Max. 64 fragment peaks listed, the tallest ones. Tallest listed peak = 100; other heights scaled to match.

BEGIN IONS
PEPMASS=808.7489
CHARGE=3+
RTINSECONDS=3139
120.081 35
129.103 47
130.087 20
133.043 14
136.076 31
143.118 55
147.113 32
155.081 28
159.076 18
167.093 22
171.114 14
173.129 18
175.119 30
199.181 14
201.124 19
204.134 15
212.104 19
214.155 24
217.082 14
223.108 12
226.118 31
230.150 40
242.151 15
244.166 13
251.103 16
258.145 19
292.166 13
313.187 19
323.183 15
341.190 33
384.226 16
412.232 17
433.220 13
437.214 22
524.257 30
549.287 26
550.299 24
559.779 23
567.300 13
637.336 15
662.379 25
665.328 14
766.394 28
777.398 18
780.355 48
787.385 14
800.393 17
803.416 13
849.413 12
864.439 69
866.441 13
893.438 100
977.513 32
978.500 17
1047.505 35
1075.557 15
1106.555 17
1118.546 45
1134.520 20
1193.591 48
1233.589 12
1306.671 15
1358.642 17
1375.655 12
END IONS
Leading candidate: AVEHLDDLPGALSELSDLHAH[+57.0215]K (0.75)
Precursor neutral mass: 2423.225 Da
Matched peaks: {"y1": 147.11, "y2": 341.19, "y3": 412.23, "y4": 549.29, "y5": 662.38, "y6": 777.40, "y7": 864.44, "y8": 977.51, "y9": 1106.56, "y10": 1193.59, "y11": 1306.67, "y14 2+": 766.39, "b2": 171.11, "b4": 437.21, "b5": 550.30, "b6": 665.33, "b7": 780.36, "b8": 893.44, "b10": 1047.51, "b10 2+": 524.26, "b11": 1118.55, "b11 2+": 559.78, "y1-H2O": 129.10, "y1-NH3": 130.09, "y5-NH3 2+": 323.18, "a2": 143.12, "int. PG": 155.08, "int. LS-CO": 173.13, "int. LS": 201.12, "int. SE": 217.08, "int. PGA": 226.12, "int. GAL": 242.15}

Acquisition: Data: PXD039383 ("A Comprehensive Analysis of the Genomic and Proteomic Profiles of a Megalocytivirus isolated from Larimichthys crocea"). organism=Megalocytivirus sp. Recorded for this sample: strain: FD201807; material: supernatant of virus-infected cells; genome: OQ475017. Enzyme: trypsin. The mass spectrometer used was Q Exactive HF, with HCD as the fragmentation method.